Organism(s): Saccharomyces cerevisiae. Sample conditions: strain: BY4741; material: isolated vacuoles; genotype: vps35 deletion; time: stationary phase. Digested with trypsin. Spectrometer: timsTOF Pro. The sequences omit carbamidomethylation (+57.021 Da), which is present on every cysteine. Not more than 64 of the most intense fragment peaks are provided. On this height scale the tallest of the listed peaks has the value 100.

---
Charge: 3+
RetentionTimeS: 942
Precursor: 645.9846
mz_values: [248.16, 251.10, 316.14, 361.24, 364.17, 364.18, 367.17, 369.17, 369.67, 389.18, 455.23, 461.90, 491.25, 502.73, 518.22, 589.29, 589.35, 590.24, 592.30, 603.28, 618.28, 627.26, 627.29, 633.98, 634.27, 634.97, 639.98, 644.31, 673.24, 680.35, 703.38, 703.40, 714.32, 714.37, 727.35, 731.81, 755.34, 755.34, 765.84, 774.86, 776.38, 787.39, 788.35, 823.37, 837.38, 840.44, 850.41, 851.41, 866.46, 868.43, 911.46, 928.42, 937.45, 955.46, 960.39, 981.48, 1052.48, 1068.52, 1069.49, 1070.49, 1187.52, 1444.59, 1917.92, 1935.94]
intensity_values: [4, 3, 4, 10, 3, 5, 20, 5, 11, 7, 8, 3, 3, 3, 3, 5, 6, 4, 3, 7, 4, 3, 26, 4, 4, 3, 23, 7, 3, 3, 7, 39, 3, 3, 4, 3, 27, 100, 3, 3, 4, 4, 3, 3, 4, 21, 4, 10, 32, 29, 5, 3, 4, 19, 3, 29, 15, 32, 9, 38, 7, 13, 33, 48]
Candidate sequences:
1. TQHPYQLSDYNDLITK, probability 0.99
PTMs: none; Error: -2.8 ppm; Share of listed intensity explained: 73%; Protein: Peroxisomal hydratase-dehydrogenase-epimerase (FOX2, Q02207); Protein positions: 288-303; Observed mass: 1934.932 Da
Marked peaks:
ion	m/z
y2	248.16
y3	361.24
b3	367.17
b6-H2O++	369.17
b6-NH3++	369.67
int PYQ	389.18
y8++	491.25
int PYQLS	589.29
y5	589.35
b5	627.29
parent-H2O+++	639.98
y6	703.40
a6	727.35
b12++	731.81
b6	755.34
y13-H2O++	776.38
b13++	788.35
a7	840.44
b7-H2O	850.41
b7-NH3	851.41
y7	866.46
b7	868.43
b8-H2O	937.45
b8	955.46
y8	981.48
b9-H2O	1052.48
y9	1068.52
b9	1070.49
parent	1935.94